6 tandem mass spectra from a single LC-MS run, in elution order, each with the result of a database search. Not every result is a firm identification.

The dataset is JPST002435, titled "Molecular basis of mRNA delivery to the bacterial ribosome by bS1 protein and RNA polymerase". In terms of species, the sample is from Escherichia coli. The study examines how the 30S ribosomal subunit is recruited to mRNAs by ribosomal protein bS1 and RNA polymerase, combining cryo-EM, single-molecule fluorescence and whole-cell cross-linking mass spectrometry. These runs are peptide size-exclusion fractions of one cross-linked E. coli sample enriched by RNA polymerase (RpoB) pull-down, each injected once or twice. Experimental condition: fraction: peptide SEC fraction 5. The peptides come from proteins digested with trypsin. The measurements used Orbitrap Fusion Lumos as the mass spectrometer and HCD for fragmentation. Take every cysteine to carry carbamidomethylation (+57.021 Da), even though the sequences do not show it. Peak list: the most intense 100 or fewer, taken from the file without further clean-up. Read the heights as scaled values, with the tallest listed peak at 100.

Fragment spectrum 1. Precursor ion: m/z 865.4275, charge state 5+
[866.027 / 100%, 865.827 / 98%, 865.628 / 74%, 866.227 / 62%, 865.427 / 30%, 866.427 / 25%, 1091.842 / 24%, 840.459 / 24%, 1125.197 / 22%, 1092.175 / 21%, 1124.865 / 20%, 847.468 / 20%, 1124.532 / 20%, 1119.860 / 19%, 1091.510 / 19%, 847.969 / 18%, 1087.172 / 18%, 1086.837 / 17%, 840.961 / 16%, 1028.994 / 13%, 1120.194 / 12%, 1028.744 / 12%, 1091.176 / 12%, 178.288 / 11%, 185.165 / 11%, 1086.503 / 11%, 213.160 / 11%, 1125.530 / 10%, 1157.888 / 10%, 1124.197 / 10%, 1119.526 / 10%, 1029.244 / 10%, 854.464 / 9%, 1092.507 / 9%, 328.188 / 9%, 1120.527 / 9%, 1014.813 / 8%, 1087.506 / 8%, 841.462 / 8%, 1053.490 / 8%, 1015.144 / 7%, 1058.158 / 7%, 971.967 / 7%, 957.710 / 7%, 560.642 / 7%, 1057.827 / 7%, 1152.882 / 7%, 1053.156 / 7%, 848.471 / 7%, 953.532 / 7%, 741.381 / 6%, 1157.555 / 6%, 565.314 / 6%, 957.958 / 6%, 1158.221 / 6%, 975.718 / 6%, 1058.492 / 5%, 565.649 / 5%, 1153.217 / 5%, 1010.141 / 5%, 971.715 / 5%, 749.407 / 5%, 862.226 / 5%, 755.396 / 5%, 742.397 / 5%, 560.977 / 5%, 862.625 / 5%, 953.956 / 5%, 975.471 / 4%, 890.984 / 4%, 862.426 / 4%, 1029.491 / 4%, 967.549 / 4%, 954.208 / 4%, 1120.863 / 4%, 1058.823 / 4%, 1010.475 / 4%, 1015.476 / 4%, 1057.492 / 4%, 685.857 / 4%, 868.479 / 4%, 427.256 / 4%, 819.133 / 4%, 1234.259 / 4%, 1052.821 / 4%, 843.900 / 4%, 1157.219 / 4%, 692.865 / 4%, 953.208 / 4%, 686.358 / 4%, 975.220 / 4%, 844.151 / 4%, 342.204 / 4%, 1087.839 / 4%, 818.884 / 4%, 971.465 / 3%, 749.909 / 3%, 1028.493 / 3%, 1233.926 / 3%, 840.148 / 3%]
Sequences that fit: no peptide assigned

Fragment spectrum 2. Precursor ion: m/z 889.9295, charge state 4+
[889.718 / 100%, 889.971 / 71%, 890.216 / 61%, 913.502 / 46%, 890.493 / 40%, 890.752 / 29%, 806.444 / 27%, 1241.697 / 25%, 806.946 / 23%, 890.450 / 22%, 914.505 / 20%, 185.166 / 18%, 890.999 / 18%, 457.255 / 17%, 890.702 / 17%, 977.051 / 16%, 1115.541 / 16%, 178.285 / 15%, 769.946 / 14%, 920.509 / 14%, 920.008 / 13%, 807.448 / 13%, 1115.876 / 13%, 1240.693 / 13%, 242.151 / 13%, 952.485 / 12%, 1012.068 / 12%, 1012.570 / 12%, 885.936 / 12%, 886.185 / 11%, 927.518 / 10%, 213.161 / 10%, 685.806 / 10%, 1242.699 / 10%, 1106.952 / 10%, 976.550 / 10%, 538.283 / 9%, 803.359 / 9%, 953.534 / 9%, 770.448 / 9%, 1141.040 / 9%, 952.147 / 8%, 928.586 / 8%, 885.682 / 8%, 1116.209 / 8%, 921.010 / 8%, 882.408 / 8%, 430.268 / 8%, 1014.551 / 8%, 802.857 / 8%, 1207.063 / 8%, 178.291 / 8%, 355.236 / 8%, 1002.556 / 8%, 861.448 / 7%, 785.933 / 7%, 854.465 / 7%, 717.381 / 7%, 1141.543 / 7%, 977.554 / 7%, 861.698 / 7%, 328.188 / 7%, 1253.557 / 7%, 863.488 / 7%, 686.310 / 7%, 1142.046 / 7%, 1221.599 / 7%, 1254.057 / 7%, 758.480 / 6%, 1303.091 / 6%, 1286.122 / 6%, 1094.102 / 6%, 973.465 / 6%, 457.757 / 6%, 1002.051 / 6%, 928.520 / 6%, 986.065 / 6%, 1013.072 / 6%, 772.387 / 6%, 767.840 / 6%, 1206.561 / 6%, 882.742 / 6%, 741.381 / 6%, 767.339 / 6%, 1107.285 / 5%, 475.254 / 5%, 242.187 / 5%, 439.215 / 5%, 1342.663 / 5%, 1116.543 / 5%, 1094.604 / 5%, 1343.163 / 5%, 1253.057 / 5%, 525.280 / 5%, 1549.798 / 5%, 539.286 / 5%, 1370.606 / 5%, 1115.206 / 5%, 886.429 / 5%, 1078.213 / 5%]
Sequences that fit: no peptide assigned

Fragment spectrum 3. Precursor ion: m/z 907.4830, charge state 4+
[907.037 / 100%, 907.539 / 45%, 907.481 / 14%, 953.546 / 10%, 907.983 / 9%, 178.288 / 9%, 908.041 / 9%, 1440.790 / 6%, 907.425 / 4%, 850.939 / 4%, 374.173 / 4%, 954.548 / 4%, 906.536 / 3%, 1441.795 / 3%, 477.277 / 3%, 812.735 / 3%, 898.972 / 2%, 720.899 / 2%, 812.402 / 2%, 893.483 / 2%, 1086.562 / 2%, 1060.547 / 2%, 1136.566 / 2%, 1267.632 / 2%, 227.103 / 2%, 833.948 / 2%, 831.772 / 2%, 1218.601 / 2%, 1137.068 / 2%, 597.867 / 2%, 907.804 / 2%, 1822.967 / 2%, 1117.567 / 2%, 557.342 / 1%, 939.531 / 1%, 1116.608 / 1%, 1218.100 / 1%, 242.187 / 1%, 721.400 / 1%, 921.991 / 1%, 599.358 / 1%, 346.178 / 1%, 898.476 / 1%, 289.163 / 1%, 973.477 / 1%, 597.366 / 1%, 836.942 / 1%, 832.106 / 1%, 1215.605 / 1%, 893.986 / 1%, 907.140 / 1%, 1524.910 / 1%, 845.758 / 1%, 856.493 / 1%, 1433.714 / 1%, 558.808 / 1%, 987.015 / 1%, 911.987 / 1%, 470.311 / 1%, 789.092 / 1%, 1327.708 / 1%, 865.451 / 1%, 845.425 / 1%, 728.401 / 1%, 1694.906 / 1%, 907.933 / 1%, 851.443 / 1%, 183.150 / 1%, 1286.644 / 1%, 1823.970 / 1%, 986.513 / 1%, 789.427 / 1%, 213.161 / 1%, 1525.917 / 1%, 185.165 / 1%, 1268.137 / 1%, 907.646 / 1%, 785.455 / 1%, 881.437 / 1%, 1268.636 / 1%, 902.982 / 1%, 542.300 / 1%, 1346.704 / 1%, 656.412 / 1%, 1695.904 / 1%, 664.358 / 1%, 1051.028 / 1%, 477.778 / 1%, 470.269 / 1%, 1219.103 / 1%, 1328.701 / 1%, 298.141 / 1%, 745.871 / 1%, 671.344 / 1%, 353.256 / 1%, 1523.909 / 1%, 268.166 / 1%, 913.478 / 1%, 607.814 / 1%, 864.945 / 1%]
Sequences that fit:
1. IVTE[+14.0157]IFDEVAEAHLIQPTFITEYPAEVSPLAR[+14.0157]: 10%
2. IVTEIFDEVAE[+14.0157]AHLIQPTFITEYPAEVSPLAR[+14.0157]: 10%
3. IVTEIFDE[+14.0157]VAEAHLIQPTFITEYPAEVSPLAR[+14.0157]: 10%
These differ only in where the modification sits.
Fragment ions for the first candidate: 185.165 -> a2; 213.161 -> b2; 298.141 -> int(PAE); 346.178 -> int(PTF); 470.311 -> y4; 477.277 -> y9++; 477.778 -> y9++ 13C; 557.342 -> y5; 558.808 -> y10++; 656.412 -> y6; 785.455 -> y7; 856.493 -> y8; 902.982 -> y16++; 907.481 -> precursor++++; 911.987 -> b16++; 953.546 -> y9; 954.548 -> y9 13C; 1116.608 -> y10; 1346.704 -> y12; 1694.906 -> b15; 1695.904 -> b15 13C; 1822.967 -> b16; 1823.970 -> b16 13C

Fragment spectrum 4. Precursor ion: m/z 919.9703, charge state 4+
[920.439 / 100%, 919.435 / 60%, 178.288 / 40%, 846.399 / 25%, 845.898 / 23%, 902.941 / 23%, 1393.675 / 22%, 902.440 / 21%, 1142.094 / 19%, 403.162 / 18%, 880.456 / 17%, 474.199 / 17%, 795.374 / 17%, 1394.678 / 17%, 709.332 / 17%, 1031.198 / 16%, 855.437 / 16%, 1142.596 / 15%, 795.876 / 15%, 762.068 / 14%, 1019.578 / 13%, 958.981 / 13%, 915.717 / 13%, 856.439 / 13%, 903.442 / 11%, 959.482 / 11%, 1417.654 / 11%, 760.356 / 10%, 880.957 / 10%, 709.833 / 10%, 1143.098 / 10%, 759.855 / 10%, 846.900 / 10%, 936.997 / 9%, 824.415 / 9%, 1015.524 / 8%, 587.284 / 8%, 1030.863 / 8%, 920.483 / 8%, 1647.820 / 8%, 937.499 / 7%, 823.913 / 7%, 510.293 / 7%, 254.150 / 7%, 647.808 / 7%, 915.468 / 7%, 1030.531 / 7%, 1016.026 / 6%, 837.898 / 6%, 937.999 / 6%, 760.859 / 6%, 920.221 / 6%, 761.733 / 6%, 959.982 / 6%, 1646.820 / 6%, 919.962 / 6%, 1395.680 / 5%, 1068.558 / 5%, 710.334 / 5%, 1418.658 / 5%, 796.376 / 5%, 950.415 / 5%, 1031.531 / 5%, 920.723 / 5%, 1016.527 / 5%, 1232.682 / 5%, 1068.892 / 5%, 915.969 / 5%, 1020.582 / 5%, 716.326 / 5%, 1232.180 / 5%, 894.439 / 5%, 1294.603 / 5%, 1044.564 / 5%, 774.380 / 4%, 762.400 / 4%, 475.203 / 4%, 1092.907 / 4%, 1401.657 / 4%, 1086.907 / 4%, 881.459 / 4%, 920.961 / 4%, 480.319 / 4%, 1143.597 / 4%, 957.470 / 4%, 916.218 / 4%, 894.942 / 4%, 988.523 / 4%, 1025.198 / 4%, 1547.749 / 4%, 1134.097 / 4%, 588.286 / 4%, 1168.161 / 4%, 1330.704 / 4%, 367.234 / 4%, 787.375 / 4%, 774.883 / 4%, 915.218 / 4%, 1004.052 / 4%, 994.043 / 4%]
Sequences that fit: unidentified

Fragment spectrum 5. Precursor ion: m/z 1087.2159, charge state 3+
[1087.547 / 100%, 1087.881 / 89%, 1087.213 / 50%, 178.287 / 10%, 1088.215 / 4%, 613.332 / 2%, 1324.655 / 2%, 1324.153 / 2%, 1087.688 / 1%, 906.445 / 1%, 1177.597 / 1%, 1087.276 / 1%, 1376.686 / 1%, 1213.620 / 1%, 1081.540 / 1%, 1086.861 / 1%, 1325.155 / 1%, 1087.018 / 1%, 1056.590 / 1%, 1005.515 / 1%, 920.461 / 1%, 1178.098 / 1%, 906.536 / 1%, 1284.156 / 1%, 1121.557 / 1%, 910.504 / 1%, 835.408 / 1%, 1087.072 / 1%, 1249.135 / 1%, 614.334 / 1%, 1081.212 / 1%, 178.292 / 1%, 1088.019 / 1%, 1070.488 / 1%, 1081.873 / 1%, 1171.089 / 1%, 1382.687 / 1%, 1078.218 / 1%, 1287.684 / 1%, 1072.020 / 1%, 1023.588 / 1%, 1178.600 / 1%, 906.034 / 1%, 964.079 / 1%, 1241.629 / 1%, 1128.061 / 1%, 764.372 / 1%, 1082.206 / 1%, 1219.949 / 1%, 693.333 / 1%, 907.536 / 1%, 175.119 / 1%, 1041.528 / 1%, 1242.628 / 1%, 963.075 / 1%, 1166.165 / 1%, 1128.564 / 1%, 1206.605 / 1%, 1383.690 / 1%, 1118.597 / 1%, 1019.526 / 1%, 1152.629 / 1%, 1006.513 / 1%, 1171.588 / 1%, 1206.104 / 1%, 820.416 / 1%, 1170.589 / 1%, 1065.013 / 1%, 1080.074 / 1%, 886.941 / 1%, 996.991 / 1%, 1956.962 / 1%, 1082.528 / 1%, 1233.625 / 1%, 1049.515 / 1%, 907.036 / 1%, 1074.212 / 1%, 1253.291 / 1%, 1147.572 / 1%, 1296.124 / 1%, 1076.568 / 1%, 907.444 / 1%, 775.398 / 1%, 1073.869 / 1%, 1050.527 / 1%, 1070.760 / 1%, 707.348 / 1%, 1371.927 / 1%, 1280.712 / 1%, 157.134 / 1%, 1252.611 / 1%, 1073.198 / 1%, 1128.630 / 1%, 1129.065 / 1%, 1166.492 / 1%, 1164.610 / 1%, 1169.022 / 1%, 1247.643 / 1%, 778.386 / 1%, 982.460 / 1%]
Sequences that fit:
1. RVEIDPSLLEDDKEMLE[+14.0157]DLVAAAFNDAAR: 70%
2. RVEIDPSLLEDDKEMLED[+14.0157]LVAAAFNDAAR: 15%
These differ only in where the modification sits.
Fragment ions for the first candidate: 175.119 -> y1; 613.332 -> b5; 614.334 -> b5 13C; 693.333 -> y6; 764.372 -> y7; 820.416 -> b14++; 835.408 -> y8; 906.445 -> y9; 907.444 -> y9 13C; 910.504 -> b8; 996.991 -> y18++; 1005.515 -> y10; 1006.513 -> y10 13C; 1023.588 -> b9; 1081.212 -> precursor-H2O+++; 1081.540 -> precursor-H2O+++ 13C; 1081.873 -> precursor-H2O+++ 13C2; 1082.206 -> precursor-H2O+++ 13C3; 1087.213 -> precursor+++; 1087.547 -> precursor+++ 13C; 1087.881 -> precursor+++ 13C2; 1088.215 -> precursor+++ 13C3; 1118.597 -> y11; 1128.061 -> b19++; 1128.564 -> b19++ 13C; 1129.065 -> b19++ 13C2; 1152.629 -> b10; 1177.597 -> b20++; 1178.098 -> b20++ 13C; 1178.600 -> b20++ 13C2; 1233.625 -> y12; 1284.156 -> b23++; 1324.153 -> y24++; 1324.655 -> y24++ 13C; 1325.155 -> y24++ 13C2; 1376.686 -> y13; 1382.687 -> b12; 1383.690 -> b12 13C

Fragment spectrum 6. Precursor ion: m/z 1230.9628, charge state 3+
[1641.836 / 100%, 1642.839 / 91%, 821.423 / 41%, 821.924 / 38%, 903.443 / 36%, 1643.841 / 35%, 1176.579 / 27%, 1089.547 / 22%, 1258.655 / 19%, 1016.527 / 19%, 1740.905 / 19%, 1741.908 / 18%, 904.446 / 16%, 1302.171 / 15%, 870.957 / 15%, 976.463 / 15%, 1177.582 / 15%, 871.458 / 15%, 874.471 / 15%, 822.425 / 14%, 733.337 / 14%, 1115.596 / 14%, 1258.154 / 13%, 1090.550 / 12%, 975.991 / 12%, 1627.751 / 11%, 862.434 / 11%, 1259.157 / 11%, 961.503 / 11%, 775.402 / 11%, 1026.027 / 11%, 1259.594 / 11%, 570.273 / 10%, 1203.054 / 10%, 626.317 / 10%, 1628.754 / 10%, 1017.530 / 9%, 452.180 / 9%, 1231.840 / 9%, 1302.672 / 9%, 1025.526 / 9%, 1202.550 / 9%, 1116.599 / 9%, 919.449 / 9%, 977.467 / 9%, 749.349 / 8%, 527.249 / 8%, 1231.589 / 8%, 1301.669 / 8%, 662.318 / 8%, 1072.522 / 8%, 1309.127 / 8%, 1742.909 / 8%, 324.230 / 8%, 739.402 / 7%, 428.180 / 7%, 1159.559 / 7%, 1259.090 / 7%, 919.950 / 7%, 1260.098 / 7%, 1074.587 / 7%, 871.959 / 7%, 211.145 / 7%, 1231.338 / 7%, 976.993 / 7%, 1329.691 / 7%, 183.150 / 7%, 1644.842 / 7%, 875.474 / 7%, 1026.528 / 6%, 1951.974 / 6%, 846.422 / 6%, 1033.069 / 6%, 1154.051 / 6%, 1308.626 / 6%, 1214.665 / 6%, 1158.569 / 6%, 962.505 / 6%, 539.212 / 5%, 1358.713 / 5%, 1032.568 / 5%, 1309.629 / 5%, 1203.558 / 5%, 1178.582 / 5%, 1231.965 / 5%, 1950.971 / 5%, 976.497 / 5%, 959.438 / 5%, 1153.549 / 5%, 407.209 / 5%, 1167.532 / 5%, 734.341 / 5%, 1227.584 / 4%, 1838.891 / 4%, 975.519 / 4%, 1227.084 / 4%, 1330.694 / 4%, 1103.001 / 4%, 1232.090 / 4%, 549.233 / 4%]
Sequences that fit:
1. ALMMSTNNILSPAN[-17.0265]GEPIIVPSQDVVLGLYYMTR: 70%
Fragment ions: 183.150 -> int(PI-CO); 211.145 -> int(PI); 324.230 -> int(PII); 407.209 -> y3; 428.180 -> int(PSQD); 452.180 -> int(PAN[-17.0265]GE); 527.249 -> int(PSQDV); 549.233 -> int(PAN[-17.0265]GEP); 570.273 -> y4; 626.317 -> int(PSQDVV); 733.337 -> y5; 734.341 -> y5 13C; 821.423 -> y14++; 821.924 -> y14++ 13C; 822.425 -> y14++ 13C2; 846.422 -> y6; 870.957 -> y15++; 871.458 -> y15++ 13C; 871.959 -> y15++ 13C2; 903.443 -> y7; 904.446 -> y7 13C; 959.438 -> b9-NH3; 975.519 -> y17-NH3++; 976.463 -> b9; 977.467 -> b9 13C; 1016.527 -> y8; 1017.530 -> y8 13C; 1032.568 -> y18++; 1033.069 -> y18++ 13C; 1072.522 -> b10-NH3; 1089.547 -> b10; 1090.550 -> b10 13C; 1115.596 -> y9; 1116.599 -> y9 13C; 1158.569 -> b11-H2O; 1159.559 -> b11-NH3; 1176.579 -> b11; 1177.582 -> b11 13C; 1178.582 -> b11 13C2; 1214.665 -> y10; 1258.154 -> y23++; 1258.655 -> y23++ 13C; 1259.157 -> y23++ 13C2; 1301.669 -> y24++; 1302.171 -> y24++ 13C; 1302.672 -> y24++ 13C2; 1329.691 -> y11; 1330.694 -> y11 13C; 1627.751 -> b16; 1628.754 -> b16 13C; 1641.836 -> y14; 1642.839 -> y14 13C; 1643.841 -> y14 13C2; 1644.842 -> y14 13C3; 1740.905 -> y15; 1741.908 -> y15 13C; 1742.909 -> y15 13C2; 1950.971 -> b19; 1951.974 -> b19 13C